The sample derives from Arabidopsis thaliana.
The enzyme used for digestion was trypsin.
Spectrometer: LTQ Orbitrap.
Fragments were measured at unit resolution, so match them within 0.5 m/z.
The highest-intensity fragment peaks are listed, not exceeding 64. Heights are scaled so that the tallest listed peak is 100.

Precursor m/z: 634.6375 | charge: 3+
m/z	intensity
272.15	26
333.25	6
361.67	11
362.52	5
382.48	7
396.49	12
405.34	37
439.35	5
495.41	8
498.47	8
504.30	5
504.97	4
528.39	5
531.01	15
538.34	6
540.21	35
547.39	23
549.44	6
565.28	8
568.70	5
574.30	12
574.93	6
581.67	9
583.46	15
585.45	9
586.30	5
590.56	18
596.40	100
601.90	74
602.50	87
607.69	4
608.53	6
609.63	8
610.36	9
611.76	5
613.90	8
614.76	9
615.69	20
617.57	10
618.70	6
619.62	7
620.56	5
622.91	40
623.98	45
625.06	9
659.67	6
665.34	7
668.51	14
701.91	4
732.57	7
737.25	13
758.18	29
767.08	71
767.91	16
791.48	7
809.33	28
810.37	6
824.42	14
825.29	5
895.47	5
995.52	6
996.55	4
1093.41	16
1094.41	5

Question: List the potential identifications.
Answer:
#1 RISGNHGSPTASVAQS[Phospho]PR | 98%

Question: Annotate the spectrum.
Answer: {"prec-H3PO4^3": 601.90, "b16-H3PO4^2": 767.08, "b13-H2O^2": 623.98, "b8^2": 405.34, "y5-H3PO4 or b11^2": 540.21, "b8": 809.33, "y2": 272.15, "y10^2": 547.39, "y11^2": 590.56, "y10": 1093.41, "b12^2": 583.46, "y7 or y17-H3PO4^2": 824.42, "b14^2": 668.51, "y6": 737.25, "b12-H2O^2": 574.30, "b7^2": 361.67, "y12-H2O^2": 610.36, "y11-H2O^2": 581.67, "b10-H2O^2": 495.41, "b6": 665.34, "b8+i": 810.37, "y10-H3PO4": 995.52, "b6^2": 333.25, "b10^2": 504.30, "y8": 895.47, "y10+i": 1094.41, "y10-H3PO4+i": 996.55}

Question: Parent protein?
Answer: La-related protein 1C (LARP1C, Q94K80), residues 18 to 35; number of other genes with the same peptide: 1.

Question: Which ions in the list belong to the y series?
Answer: y2, y6, y8, y10 and y11.